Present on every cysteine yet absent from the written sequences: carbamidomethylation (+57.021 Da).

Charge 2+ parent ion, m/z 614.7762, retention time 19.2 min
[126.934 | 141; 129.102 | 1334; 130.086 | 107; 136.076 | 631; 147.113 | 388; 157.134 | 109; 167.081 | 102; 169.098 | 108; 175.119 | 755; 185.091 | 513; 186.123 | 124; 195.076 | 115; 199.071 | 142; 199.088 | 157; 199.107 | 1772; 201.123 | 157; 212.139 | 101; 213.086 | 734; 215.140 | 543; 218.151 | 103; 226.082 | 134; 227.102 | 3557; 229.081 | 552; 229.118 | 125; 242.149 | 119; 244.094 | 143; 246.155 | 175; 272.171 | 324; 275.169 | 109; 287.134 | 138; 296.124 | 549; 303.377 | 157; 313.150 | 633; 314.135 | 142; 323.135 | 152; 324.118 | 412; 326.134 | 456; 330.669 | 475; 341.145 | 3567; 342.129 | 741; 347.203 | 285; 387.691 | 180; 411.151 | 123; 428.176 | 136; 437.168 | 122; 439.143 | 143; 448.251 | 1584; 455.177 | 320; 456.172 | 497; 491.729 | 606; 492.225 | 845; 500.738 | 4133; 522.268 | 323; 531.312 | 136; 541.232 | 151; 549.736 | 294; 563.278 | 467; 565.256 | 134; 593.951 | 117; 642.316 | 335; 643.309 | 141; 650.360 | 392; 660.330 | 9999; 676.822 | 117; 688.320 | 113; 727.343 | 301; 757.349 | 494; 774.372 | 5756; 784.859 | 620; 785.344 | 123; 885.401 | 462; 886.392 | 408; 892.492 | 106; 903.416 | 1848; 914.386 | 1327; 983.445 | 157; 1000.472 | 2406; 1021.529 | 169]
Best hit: [Acetyl]-ADPENPDTTAR
Reliability: very strong, 99%
Mods: acetylation on the N-terminus; Elemental formula: C49H77N15O22; Precursor error: +0.9 ppm; Cleavages seen: 9 of 10; Neutral mass: 1227.538 Da; Order not fixed by the main ion series: A1-D2
Peak assignments:
- 660.330: y6
- 774.372: y7
- 500.738: y9^2
- 341.145: int(PEN)
- 227.102: int(PE)
- 1000.472: y9
- 903.416: y8
- 199.107: int(PE-CO)
- 448.251: y4
- 492.225: y9-NH3^2
- 175.119: y1
- 342.129: int(DPE)
- 213.086: int(DP)
- 491.729: y9-H2O^2
- 229.081: b2
- 296.124: int(PDT-H2O)
- 185.091: int(DP-CO)
- 456.172: int(DPEN)
- 757.349: y7-NH3
- 330.669: y6^2
- 563.278: y5
- 885.401: y8-H2O
- 326.134: b3
- 324.118: int(DPE-H2O)
- 886.392: y8-NH3
- 642.316: y6-H2O
- 455.177: b4
- 549.736: y10-NH3^2
- 347.203: y3
- 387.691: y7^2
- 246.155: y2
- 983.445: y9-NH3
- 323.135: int(PEN-H2O)
- 244.094: int(EN)
- 314.135: int(PDT)
- 643.309: y6-NH3
- 428.176: int(NPDT)
- 226.082: int(EN-H2O)
- 437.168: b4-H2O

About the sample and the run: Enzymatic digestion was performed using trypsin. Fragment ions were generated by HCD.